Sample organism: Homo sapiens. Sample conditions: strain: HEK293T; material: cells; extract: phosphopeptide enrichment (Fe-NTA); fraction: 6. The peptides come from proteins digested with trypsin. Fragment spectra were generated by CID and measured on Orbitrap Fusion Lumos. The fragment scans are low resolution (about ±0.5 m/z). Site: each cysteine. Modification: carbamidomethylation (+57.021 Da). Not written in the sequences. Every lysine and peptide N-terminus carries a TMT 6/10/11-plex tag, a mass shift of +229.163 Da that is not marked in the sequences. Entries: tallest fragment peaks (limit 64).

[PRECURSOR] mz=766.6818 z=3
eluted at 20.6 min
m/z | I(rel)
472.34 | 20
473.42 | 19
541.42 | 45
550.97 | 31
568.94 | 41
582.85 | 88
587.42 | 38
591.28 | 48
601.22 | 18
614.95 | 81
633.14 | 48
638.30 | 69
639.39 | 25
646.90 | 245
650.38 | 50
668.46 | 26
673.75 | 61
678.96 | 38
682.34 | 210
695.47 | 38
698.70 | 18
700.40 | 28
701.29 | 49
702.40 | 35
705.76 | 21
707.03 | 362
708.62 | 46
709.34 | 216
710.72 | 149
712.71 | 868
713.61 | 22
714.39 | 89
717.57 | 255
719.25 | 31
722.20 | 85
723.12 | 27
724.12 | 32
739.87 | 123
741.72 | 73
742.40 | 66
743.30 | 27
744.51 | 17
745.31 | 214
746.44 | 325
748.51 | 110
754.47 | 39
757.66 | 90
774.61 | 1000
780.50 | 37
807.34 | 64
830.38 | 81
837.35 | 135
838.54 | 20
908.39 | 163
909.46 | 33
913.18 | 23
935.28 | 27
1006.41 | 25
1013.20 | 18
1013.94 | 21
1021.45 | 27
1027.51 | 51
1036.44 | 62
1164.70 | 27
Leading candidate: MNYM[+15.9949]QNHQAGAPAPSLS[+79.9663]R, 0.35; MNYM[+15.9949]QNHQAGAPAPS[+79.9663]LSR, 0.30; M[+15.9949]NYMQNHQAGAPAPSLS[+79.9663]R, 0.30
Source protein: Chromodomain-helicase-DNA-binding protein 8 (CHD8, Q9HCK8)
Location: 1962-1979
Taxon: Homo sapiens
Neutral mass: 2297.024 Da
Identified fragments (first sequence):
y5-H3PO4: 541.42
b7 2+: 582.85
y12-H3PO4 2+: 587.42
b3: 638.30
b8 2+ or y17 3+: 646.90
b9 2+: 682.34
y7-H3PO4: 709.34
b10 2+: 710.72
b11 2+: 746.44
y14-H2O 2+: 748.51
y14 2+: 757.66
y8-H3PO4: 780.50
y7: 807.34
b13 2+: 830.38
y9-H3PO4: 837.35
y9-H3PO4 13C: 838.54
y10-H3PO4: 908.39
y10-H3PO4 13C: 909.46
y9: 935.28
y10: 1006.41
b6: 1027.51